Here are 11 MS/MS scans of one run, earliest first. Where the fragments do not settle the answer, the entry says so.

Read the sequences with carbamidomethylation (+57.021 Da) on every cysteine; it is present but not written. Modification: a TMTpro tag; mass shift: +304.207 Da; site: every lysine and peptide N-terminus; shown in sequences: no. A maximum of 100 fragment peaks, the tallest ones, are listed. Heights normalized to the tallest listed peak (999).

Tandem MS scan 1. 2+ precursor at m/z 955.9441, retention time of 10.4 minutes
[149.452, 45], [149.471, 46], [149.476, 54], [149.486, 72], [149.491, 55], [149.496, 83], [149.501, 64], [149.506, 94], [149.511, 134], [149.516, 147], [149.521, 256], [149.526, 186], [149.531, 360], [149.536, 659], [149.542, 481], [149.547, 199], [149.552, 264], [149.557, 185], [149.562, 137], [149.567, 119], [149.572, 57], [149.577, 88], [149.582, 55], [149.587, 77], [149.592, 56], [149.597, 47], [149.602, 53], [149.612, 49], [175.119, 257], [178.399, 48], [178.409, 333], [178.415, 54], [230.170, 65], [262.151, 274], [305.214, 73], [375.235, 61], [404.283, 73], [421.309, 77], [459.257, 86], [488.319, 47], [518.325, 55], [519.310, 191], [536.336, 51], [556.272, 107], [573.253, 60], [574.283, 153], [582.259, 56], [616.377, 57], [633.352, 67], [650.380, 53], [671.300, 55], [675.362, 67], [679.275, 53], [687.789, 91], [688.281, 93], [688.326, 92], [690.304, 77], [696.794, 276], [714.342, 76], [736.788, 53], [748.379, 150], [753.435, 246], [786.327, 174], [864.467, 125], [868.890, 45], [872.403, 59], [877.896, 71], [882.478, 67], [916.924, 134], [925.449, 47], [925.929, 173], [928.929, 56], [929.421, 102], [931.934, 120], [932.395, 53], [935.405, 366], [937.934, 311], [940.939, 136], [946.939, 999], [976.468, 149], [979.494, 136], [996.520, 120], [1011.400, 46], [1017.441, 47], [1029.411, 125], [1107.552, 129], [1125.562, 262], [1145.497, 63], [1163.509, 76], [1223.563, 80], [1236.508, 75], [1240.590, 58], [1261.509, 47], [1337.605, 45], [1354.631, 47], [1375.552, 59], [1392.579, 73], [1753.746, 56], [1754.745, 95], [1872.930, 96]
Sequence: unknown
Neutral mass: 1909.874 Da

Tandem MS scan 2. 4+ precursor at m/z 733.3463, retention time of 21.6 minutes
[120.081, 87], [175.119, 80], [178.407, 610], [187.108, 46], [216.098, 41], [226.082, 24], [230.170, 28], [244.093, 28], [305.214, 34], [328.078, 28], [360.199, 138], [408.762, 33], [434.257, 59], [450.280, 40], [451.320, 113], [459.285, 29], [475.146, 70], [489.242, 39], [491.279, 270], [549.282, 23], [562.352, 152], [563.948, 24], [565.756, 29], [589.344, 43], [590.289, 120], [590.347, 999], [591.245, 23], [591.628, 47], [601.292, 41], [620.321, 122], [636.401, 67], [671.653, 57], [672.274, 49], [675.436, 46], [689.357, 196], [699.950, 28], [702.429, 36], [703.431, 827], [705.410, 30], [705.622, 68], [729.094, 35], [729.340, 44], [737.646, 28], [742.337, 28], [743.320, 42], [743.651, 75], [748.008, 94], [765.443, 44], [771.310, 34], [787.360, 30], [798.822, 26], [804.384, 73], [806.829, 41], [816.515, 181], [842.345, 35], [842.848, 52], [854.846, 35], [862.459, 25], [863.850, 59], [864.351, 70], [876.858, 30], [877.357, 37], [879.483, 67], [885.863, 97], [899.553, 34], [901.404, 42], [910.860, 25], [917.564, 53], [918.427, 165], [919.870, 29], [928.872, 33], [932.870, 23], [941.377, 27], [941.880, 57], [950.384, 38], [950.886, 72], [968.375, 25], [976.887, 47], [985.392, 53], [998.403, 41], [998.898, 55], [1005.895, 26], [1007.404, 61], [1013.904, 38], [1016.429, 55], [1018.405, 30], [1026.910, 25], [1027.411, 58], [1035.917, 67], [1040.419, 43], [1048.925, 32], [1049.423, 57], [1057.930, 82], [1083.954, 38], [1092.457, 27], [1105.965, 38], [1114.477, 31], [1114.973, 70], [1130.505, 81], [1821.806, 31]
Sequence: not identified
Neutral mass: 2929.356 Da

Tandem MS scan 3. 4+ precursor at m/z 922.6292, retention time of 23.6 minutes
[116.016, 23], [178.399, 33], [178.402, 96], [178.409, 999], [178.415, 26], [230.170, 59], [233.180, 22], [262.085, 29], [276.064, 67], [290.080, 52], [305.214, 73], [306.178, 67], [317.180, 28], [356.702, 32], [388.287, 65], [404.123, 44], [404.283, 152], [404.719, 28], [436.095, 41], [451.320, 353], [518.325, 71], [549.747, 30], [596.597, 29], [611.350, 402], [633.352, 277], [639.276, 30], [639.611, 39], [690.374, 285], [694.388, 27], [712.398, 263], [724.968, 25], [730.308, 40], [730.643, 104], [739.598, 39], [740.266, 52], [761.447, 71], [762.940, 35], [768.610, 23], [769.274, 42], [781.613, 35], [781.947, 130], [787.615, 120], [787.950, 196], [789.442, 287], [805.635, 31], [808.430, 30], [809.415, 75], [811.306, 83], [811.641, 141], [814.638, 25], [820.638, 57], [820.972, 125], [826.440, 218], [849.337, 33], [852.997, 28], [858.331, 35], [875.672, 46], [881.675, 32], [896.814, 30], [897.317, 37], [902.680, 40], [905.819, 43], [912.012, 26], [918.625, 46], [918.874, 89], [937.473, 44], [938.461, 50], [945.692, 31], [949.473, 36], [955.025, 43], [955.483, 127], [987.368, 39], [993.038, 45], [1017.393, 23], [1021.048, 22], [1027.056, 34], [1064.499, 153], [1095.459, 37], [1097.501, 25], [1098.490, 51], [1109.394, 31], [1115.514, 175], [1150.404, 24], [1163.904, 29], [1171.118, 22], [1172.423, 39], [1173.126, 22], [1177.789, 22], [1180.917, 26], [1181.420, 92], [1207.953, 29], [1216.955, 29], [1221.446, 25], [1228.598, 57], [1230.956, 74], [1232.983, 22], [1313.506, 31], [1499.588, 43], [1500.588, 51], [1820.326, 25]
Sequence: VNDGVCDCCDGTDEYNSGVICENTCK, carrying a calcium ion in place of two protons (+37.947 Da) at an undetermined site [good]
Neutral mass: 3686.488 Da
Fragment annotation: 611.350 (y(2)), 451.320 (y(1)), 789.442 (b(5)), 690.374 (b(4)), 633.352 (b(3)), 712.398 (y(3)), 826.440 (y(4)), 1115.514 (y(6)), 1064.499 (b(7)), 404.283 (b(1)), 955.483 (y(5)), 809.415 (y(4)-NH3), 305.214 (tag ion), 518.325 (b(2)), 761.447 (a(5)), 306.178 (y(2)++), 276.064 (CD internal), 1228.598 (y(7)), 290.080 (CE internal), 1500.588 (b(10) isotope), 1098.490 (y(6)-NH3), 938.461 (y(5)-NH3), 937.473 (y(5)-H2O), 404.123 (CEN internal), 1499.588 (b(10)), 436.095 (CDC internal), 949.473 (b(6)), 356.702 (y(3)++), 808.430 (y(4)-H2O), 549.747 (y(6)-NH3++), 262.085 (TC internal), 404.719 (y(4)-H2O++), 694.388 (y(3)-H2O), 1097.501 (y(6)-H2O)

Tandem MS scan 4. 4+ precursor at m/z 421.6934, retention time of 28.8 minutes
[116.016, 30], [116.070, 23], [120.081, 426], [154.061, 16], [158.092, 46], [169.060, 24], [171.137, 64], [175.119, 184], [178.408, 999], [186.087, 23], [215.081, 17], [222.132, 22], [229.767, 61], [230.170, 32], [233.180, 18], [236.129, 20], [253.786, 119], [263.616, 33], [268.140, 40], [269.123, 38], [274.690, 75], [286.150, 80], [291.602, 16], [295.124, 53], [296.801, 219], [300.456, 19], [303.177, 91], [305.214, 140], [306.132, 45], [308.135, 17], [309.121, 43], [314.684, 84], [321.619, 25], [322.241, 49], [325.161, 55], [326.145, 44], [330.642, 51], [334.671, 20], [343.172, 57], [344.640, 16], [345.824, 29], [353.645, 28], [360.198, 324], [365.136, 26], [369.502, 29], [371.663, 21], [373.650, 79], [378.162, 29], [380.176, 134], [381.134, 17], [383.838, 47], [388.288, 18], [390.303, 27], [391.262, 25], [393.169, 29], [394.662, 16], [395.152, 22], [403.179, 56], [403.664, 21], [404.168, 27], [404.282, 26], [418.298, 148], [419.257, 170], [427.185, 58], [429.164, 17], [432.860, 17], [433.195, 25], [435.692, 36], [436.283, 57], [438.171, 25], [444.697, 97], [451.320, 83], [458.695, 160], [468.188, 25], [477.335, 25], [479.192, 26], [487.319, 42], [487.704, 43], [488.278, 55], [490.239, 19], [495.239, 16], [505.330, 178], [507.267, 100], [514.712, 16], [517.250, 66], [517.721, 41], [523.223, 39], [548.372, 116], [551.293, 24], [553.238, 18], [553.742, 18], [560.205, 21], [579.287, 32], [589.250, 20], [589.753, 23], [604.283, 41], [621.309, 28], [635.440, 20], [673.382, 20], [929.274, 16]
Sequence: NCAVEFNFGQR with a calcium ion in place of two protons (+37.947 Da); the site is not settled [good]
Neutral mass: 1682.744 Da
Fragment annotation: 120.081 (imm(F)), 360.198 (y(3)), 175.119 (y(1)), 419.257 (b(1)), 305.214 (tag ion), 507.267 (y(4)), 303.177 (y(2)), 286.150 (y(2)-NH3), 343.172 (y(3)-NH3), 158.092 (y(1)-NH3), 517.721 (y(8)++), 604.283 (y(5)-NH3), 579.287 (b(2)), 621.309 (y(5)), 468.188 (y(7)++), 391.262 (a(1)), 551.293 (a(2)), 490.239 (y(4)-NH3), 553.742 (y(9)++ isotope), 553.238 (y(9)++)

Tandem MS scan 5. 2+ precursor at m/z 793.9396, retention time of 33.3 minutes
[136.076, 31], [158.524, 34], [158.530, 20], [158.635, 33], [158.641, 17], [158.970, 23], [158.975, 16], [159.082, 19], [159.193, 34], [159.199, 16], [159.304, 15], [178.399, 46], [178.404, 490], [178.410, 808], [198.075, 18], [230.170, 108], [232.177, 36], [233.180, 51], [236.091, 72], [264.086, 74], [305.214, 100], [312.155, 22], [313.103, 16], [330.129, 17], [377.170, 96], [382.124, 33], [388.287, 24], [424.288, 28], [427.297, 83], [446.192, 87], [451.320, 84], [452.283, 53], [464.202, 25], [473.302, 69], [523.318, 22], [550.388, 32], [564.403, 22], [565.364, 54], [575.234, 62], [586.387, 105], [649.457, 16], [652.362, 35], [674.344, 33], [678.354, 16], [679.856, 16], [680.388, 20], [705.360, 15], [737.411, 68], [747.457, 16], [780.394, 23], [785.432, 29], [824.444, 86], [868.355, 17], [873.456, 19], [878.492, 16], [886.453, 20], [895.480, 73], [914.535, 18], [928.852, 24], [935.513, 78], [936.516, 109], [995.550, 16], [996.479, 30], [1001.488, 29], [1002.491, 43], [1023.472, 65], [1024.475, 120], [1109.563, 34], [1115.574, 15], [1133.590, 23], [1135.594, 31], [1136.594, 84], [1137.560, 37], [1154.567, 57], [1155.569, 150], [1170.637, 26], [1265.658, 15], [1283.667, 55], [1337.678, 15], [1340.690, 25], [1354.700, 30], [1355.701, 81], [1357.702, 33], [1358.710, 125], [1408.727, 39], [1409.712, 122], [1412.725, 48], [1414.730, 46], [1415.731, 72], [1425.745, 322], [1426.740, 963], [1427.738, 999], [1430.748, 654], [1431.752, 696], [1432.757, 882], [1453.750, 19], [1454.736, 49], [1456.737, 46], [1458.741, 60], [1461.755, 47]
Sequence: FAEYGEIK with a sodium ion in place of a proton (+21.982 Da) (unlocalised) [speculative]
Neutral mass: 1585.865 Da
Fragment annotation: 305.214 (tag ion), 451.320 (y(1)), 935.513 (y(5)), 1023.472 (b(6)), 452.283 (b(1)), 652.362 (b(3)), 136.076 (imm(Y)), 1135.594 (y(7)), 785.432 (precursor-NH3++), 424.288 (a(1)), 564.403 (y(2)), 523.318 (b(2))

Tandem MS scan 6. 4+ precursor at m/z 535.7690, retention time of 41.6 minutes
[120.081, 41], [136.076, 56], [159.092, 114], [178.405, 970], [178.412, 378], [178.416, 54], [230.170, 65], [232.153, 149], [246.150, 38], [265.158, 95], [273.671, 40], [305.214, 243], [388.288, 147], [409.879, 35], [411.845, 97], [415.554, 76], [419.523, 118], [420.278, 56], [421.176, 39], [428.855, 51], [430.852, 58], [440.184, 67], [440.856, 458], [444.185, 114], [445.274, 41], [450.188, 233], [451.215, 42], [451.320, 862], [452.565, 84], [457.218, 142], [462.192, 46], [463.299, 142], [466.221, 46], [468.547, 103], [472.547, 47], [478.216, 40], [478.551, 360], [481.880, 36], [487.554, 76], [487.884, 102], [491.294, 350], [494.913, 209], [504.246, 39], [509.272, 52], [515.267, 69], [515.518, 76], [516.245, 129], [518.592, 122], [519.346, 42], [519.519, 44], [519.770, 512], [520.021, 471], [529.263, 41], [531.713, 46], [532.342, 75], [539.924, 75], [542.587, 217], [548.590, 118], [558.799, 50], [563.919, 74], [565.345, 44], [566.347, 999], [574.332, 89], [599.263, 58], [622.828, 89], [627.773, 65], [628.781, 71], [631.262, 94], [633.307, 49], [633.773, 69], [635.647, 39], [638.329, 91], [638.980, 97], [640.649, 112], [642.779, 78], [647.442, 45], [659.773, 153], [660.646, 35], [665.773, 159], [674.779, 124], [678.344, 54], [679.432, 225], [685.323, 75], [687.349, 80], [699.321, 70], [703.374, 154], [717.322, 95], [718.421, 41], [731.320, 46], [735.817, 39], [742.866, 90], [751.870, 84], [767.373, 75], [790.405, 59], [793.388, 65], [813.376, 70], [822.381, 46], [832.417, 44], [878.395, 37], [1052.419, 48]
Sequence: not identified
Neutral mass: 2139.047 Da

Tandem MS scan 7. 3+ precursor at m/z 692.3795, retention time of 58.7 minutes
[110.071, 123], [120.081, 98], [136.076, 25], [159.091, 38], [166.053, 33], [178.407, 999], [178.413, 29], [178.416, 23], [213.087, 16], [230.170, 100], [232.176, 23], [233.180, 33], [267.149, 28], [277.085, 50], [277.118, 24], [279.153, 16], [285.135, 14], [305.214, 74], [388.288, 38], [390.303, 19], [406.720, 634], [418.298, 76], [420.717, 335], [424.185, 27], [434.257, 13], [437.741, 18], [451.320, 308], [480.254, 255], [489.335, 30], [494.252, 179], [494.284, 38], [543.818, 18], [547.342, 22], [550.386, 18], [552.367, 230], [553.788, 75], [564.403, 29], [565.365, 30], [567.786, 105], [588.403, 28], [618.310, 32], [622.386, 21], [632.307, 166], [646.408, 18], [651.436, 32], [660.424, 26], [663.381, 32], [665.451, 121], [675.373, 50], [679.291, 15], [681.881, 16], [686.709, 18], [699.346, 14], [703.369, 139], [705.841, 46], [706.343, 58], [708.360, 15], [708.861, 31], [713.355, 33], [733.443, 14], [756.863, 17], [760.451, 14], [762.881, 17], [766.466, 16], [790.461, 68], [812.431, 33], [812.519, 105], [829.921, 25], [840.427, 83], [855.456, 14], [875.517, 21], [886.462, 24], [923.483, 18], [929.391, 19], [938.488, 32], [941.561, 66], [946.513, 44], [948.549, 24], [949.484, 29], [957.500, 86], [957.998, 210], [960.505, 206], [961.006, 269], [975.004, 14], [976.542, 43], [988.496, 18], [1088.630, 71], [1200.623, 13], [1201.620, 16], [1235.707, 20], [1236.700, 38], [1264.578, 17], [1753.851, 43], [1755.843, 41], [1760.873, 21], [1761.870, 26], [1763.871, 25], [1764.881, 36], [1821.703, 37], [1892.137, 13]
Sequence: SH(+15.99)SAHFFEFLTK [fair]
Neutral mass: 2074.117 Da
Fragment annotation: 420.717 (b(5)++), 451.320 (y(1)), 552.367 (y(2)), 494.252 (b(6)++), 632.307 (b(8)++), 703.369 (b(4)), 110.071 (imm(H)), 665.451 (y(3)), 567.786 (b(7)++), 812.519 (y(4)), 120.081 (imm(F)), 840.427 (b(5)), 305.214 (tag ion), 1088.630 (y(6)), 941.561 (y(5)), 706.343 (b(9)++ isotope), 675.373 (a(4)), 705.841 (b(9)++), 812.431 (a(5)), 424.185 (FFE internal), 1235.707 (y(7)), 686.709 (precursor-NH3+++)

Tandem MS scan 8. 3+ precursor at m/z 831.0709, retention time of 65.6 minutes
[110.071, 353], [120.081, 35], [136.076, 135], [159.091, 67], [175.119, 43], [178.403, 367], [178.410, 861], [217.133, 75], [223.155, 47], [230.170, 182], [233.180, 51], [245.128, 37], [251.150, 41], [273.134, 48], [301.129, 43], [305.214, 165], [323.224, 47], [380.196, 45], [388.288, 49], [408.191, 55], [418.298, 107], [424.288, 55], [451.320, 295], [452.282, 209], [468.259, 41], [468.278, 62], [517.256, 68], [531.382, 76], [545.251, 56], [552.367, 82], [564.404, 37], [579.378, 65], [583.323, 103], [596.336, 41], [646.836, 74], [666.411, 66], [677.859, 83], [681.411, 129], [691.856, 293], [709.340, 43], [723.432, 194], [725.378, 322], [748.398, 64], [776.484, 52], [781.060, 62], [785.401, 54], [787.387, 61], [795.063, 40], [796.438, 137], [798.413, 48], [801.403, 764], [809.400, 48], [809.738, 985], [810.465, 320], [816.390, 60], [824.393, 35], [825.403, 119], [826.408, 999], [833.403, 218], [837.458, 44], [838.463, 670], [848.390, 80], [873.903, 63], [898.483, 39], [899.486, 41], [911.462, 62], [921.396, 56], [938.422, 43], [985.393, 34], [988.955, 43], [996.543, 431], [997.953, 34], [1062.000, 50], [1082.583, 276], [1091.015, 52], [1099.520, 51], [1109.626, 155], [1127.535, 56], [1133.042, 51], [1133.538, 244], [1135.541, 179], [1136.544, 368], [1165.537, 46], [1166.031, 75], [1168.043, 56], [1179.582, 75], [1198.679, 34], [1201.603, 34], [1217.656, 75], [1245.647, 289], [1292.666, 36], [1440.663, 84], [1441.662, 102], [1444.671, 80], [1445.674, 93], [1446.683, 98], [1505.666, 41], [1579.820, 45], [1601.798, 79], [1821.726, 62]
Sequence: FMQDPM(+15.99)EIFVDDETK with a sodium ion in place of a proton (+21.982 Da); the site is not settled [good]
Neutral mass: 2490.191 Da
Fragment annotation: 826.408 (b(4)), 809.738 (precursor-CH4SO+++), 801.403 (y(11)-CH4SO++), 451.320 (y(1)), 833.403 (y(11)++), 452.282 (b(1)), 1135.541 (b(7)-CH4SO), 305.214 (tag ion), 796.438 (y(4)), 681.411 (y(3)), 825.403 (precursor-NH3+++), 583.323 (b(2)), 552.367 (y(2)), 1601.798 (y(11)-CH4SO), 1179.582 (y(7)), 646.836 (y(8)++), 424.288 (a(1)), 798.413 (a(4)), 1292.666 (y(8)), 824.393 (y(11)-H2O++), 120.081 (imm(F))

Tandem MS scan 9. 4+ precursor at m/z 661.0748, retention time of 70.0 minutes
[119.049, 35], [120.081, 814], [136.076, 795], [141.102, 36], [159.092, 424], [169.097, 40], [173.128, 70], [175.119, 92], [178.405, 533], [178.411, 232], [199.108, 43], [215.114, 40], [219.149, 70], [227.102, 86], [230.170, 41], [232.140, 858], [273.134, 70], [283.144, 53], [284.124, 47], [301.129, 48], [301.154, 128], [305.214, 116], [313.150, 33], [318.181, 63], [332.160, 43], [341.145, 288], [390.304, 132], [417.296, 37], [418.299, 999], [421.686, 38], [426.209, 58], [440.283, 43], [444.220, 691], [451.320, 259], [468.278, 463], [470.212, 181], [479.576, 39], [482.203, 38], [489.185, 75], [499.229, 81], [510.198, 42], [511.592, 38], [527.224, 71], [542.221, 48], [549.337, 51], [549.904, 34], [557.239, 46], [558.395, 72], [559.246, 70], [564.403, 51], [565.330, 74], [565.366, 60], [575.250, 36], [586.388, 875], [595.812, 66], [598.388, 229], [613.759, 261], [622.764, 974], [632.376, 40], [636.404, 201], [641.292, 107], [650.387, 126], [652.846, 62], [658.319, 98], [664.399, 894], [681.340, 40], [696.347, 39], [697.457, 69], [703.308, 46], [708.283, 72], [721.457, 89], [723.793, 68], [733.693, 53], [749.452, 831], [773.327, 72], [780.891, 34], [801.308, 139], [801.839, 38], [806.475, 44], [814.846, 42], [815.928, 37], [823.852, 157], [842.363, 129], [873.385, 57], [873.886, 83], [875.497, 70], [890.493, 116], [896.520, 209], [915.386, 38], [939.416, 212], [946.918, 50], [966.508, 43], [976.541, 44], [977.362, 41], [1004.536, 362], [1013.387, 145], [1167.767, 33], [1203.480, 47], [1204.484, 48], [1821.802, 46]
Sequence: IPAYFVTVSDPAVPPGEDPDGR, carrying a calcium ion in place of two protons (+37.947 Da) at an undetermined site [good]
Neutral mass: 2640.270 Da
Fragment annotation: 418.299 (b(1)), 586.388 (b(3)), 232.140 (y(2)), 749.452 (b(4)), 120.081 (imm(F)), 136.076 (imm(Y)), 444.220 (y(4)), 939.416 (y(9)), 896.520 (b(5)), 470.212 (y(9)++), 823.852 (y(16)++), 390.304 (a(1)), 842.363 (y(8)), 305.214 (tag ion), 175.119 (y(1)), 721.457 (a(4)), 873.886 (y(17)++ isotope), 558.395 (a(3)), 773.327 (y(15)++), 559.246 (y(5)), 723.793 (y(14)++), 426.209 (y(4)-H2O), 873.385 (y(17)++), 946.918 (y(18)++), 542.221 (y(5)-NH3), 284.124 (PGE internal), 332.160 (PAY internal), 814.846 (y(16)-H2O++), 169.097 (PA internal), 215.114 (y(2)-NH3), 421.686 (y(8)++), 141.102 (PA-CO internal)

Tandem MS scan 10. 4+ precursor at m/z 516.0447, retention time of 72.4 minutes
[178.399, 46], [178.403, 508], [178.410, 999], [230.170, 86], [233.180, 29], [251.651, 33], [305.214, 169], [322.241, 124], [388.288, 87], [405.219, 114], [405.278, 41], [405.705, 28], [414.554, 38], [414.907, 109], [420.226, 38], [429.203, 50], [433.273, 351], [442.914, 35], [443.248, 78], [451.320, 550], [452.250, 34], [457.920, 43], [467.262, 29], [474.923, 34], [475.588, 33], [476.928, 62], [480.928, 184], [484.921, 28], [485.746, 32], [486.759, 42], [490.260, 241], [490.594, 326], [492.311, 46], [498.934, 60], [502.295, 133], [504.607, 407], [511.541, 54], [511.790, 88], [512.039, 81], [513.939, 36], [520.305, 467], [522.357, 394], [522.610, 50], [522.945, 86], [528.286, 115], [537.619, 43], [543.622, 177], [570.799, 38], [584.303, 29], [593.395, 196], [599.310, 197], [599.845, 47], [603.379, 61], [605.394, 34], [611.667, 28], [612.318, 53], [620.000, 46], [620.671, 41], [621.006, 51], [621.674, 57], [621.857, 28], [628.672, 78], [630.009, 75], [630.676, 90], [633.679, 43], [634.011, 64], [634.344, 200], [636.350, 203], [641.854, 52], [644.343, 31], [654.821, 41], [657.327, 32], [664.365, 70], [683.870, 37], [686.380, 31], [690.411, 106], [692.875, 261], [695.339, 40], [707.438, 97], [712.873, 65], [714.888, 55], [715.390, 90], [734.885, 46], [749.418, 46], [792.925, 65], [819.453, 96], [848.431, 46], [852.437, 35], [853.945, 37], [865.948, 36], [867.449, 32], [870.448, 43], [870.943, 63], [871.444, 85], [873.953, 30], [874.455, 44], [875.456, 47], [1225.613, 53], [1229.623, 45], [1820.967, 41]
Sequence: no reliable match
Neutral mass: 2060.150 Da

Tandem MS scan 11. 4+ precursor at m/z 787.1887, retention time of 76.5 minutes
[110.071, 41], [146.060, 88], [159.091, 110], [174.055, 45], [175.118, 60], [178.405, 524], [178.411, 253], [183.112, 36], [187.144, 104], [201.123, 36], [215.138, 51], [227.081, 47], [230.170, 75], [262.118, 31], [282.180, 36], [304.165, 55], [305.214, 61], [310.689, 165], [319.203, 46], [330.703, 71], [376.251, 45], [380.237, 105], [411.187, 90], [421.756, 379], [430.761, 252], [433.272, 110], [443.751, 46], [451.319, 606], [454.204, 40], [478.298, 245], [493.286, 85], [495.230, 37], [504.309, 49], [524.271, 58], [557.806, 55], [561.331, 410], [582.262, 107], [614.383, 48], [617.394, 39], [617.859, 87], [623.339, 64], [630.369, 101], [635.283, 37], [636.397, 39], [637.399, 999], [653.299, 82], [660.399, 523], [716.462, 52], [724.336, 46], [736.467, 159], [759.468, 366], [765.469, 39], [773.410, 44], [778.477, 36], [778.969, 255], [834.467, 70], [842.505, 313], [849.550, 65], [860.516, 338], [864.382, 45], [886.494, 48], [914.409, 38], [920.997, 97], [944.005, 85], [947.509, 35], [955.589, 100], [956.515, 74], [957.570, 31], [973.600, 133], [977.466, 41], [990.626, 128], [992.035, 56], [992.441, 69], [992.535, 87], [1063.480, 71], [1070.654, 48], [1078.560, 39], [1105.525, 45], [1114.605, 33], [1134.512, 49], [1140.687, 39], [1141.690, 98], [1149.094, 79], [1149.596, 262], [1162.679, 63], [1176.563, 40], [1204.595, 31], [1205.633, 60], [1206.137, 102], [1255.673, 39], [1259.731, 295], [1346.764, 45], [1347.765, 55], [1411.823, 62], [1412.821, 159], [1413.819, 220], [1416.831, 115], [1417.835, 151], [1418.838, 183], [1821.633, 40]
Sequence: AGQVVTIW(+3.99)AAGAGATHSPPTDLVWK [good]
Monoisotopic mass: 3144.7217 Da
Neutral mass: 3144.726 Da
Order not fixed by the main ion series: G11-H16, P19-D21
Fragment annotation: 637.399 (y(2)), 451.319 (y(1)), 660.399 (b(4)), 561.331 (b(3)), 759.468 (b(5)), 860.516 (b(6)), 842.505 (b(6)-H2O), 1259.731 (y(8)), 310.689 (y(2)-NH3++), 736.467 (y(3)), 973.600 (b(7)), 159.091 (imm(W)), 433.272 (b(2)), 187.144 (TI-CO internal), 1206.137 (b(22)++ isotope), 630.369 (y(8)++), 955.589 (b(7)-H2O), 920.997 (y(15)++), 411.187 (PPTD internal), 992.535 (b(18)++), 944.005 (b(17)++), 1149.094 (b(21)++), 956.515 (y(16)++), 849.550 (y(4)), 623.339 (PPTDLV internal), 1162.679 (y(7)), 305.214 (tag ion), 1205.633 (b(22)++), 524.271 (PPTDL internal), 992.035 (y(17)++), 304.165 (IW(+3.99) internal), 1347.765 (y(9) isotope), 215.138 (TI internal), 319.203 (y(2)++), 1346.764 (y(9)), 376.251 (b(1)), 110.071 (imm(H)), 1078.560 (y(18)-NH3++), 201.123 (VT internal), 183.112 (VT-H2O internal), 947.509 (y(16)-H2O++), 262.118 (W(+3.99)A internal)

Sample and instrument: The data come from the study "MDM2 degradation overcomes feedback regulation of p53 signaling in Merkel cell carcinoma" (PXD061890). Sample from Homo sapiens. The protease used was trypsin. Spectra were acquired by HCD fragmentation; the instrument was Orbitrap Fusion Lumos.